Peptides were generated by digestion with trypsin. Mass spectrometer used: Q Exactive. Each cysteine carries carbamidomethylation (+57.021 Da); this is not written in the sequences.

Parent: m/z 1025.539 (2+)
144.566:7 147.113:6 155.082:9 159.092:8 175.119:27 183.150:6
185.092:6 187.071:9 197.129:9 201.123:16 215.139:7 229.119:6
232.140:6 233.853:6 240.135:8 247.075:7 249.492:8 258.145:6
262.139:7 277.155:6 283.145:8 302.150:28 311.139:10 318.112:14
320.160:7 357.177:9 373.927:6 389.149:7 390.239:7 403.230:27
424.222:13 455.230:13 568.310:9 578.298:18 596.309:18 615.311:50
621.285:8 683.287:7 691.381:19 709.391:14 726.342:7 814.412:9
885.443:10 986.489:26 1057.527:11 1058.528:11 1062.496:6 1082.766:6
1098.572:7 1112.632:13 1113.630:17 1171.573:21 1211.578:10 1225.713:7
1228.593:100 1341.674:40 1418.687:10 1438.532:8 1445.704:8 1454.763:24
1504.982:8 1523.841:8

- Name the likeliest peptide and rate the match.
  ATFYLLIGNATAAQPDLDR
Estimated confidence: firm

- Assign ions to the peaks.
  155.082 b2-H2O, 175.119 y1, 201.123 int(DL-CO), 229.119 int(DL), 277.155 int(YL), 283.145 int(FY-CO), 302.150 b3-H2O, 311.139 int(FY), 320.160 b3, 390.239 int(YLL), 403.230 y3, 424.222 int(FYL), 568.310 a5, 578.298 b5-H2O, 596.309 b5, 615.311 y5, 691.381 b6-H2O, 709.391 b6, 726.342 y6-NH3, 814.412 y7, 885.443 y8, 986.489 y9, 1057.527 y10, 1058.528 y10 iso1, 1171.573 y11, 1228.593 y12, 1341.674 y13, 1454.763 y14

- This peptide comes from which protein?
  Mitochondrial import receptor subunit TOM70 (A0A8C4GQS6), residues 305 to 323 (not unique: other genes encoding it, 2).

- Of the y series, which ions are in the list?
  y1, y3, y5, y7, y8, y9, y10, y11, y12, y13 and y14.

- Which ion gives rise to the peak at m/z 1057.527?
  What appears at m/z 1057.527 is y10, namely the last 10 residues (ATAAQPDLDR), charge 1+.

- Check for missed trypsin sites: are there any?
  No.